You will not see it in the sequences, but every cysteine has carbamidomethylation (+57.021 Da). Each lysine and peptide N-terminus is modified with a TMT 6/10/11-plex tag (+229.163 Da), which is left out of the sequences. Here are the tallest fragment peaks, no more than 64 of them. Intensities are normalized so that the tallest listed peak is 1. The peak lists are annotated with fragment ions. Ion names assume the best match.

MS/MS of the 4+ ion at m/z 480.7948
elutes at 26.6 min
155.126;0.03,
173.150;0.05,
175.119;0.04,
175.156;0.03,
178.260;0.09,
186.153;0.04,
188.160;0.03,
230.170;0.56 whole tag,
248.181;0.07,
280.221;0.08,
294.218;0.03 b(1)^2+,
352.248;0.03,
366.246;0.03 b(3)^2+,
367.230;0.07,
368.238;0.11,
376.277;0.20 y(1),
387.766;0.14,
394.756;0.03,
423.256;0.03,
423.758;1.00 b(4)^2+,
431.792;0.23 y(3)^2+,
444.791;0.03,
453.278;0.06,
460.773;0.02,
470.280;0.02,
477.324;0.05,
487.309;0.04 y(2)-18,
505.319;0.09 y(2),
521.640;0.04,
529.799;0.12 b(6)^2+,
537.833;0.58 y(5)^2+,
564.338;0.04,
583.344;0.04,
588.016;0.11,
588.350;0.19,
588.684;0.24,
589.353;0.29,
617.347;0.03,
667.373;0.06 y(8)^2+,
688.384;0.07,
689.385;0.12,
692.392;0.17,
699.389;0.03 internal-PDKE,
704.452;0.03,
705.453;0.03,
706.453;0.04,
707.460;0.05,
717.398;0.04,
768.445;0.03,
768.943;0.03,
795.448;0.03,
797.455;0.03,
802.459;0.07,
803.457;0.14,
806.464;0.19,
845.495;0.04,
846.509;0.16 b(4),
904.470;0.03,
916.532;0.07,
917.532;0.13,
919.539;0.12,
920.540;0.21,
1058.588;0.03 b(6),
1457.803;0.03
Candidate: KGSDPDKEK (near certain, 99%)
Mods: only the fixed ones | Formula: C73[13C]16H150N16[15N]4O25 | Backbone bonds with an ion: 6 of 8 | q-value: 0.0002 | Residues whose order the peaks leave open: G2-S3, P5-D6

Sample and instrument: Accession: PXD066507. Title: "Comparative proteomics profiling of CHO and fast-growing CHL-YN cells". The sample was taken from Cricetulus griseus. Sample conditions: tmt channels: CHO-K1-IgG cells, CHL-YN-IgG cells, lung tissue (triplicates); fraction: 12. Cleavage enzyme: trypsin. Recorded with HCD fragmentation (instrument: Orbitrap Fusion Lumos).